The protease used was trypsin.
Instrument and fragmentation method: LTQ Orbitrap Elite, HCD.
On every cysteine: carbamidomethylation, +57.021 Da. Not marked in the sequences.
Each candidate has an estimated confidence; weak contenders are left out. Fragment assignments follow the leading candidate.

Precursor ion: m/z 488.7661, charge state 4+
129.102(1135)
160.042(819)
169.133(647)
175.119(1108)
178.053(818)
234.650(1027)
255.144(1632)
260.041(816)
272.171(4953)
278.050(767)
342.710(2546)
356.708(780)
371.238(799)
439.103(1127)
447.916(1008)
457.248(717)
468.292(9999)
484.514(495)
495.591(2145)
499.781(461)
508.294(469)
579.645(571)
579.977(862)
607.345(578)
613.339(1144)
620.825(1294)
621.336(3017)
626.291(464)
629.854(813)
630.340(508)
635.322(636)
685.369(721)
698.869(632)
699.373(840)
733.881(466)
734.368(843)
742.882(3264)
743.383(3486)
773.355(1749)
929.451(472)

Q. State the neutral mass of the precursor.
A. Subtract 1.00728 from the m/z and multiply the result by 4: 1951.035 Da.

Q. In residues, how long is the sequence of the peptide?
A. The peptide is 17 residues long.

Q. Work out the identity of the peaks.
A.
y1+ +R: 175.12
y2+ +P: 272.17
y3+ +V: 371.24
y4+ +P: 468.29
y4++: 234.65
y10++: 620.83
y12++ +GV: 698.87
y15+++ +RSP: 579.65
b6+: 613.34
b7++ +V: 356.71
b9++ +FR: 508.29
b11++ +PE: 621.34
b12++ +Q: 685.37
b12+++: 457.25
b13++ +D: 742.88
b13+++: 495.59
y2-NH3+: 255.14
b9-NH3++: 499.78
b13-H2O++: 733.88
b13-NH3++: 734.37
precursor-NH3++++: 484.51
y15+++ isotope: 579.98
y12++ isotope: 699.37
b13++ isotope: 743.38

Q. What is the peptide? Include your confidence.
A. SKRSPGVFRPEQDPVPR, 99%

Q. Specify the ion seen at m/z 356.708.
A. Identity of m/z 356.708: b7++ - the first 7 residues (SKRSPGV), charge 2+.

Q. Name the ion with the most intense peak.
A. It is y4+ at m/z 468.292: the last 4 residues (PVPR), charge 1+.